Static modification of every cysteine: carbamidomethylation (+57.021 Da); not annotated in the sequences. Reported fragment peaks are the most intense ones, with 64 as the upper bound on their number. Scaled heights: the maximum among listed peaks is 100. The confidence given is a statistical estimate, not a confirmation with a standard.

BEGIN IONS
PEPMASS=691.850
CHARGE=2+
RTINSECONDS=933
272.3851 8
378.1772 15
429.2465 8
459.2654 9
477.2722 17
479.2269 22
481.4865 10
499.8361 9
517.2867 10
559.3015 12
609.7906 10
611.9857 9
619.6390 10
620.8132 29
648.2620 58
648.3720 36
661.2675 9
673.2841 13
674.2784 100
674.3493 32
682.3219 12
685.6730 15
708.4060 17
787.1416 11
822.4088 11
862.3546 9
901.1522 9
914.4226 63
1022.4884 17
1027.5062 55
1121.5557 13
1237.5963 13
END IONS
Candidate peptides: {"AANVLSEHAEVDK": "firm, 99%"}
Monoisotopic mass: 1381.6838 Da; Share of listed intensity explained: 30%; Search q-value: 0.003; Neutral mass: 1381.685 Da
Peak identities: {"b12-H2O++": 609.7906, "y11++": 620.8132, "b8": 822.4088, "y8": 914.4226, "b10": 1022.4884, "y9": 1027.5062, "b11": 1121.5557}

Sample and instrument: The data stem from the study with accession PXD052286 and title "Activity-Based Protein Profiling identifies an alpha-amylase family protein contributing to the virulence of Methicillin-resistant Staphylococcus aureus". Sample species: Staphylococcus aureus. Protein digestion was performed with trypsin. The instrument was LTQ Orbitrap, and the fragmentation method was CID.